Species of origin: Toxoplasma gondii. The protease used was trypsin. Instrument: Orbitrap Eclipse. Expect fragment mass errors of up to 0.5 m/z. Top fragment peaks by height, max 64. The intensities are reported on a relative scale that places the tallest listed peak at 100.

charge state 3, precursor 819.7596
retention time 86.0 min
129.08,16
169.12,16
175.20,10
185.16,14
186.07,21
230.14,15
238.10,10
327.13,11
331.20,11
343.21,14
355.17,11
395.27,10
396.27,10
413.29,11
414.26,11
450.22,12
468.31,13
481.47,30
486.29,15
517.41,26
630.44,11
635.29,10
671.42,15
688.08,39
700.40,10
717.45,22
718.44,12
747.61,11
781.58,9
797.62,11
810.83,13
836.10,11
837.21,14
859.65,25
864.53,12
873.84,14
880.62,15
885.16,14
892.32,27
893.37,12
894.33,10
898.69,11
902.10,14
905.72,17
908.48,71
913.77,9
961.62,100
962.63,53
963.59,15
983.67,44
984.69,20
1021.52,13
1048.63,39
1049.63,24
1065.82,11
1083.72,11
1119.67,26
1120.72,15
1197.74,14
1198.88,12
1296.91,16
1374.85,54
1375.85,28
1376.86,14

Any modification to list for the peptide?
No, none.

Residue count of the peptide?
Length: 25 residues.

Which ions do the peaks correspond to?
m/z 175.20: y1 +R
m/z 331.20: y3 +GV
m/z 517.41: y5 +GE
m/z 630.44: y6 +L
m/z 717.45: y7 +S
m/z 864.53: y8 +F
m/z 961.62: y9 +P
m/z 481.47: y9++
m/z 1048.63: y10 +S
m/z 1119.67: y11 +A
m/z 1374.85: y14 +PSA
m/z 688.08: y14++
m/z 186.07: b2 +GQ
m/z 671.42: b7
m/z 797.62: b17++
m/z 700.40: y7-NH3
m/z 885.16: y18-H2O++
m/z 169.12: b2-NH3
m/z 905.72: b19-H2O++
m/z 1083.72: b11 or b23-H2O++
m/z 718.44: y7 isotope
m/z 962.63: y9 isotope
m/z 1049.63: y10 isotope
m/z 1120.72: y11 isotope
m/z 1375.85: y14 isotope

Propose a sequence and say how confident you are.
GQPSTSLPTLTPSAASPFSLGEGVR (99%)

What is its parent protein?
Myosin J (TGME49_257470, A0A125YHI7), residues 1776 to 1800.

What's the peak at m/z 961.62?
The ion observed at m/z 961.62 is y9. It represents the last 9 residues (PFSLGEGVR), charge 1+.

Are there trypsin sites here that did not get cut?
None present.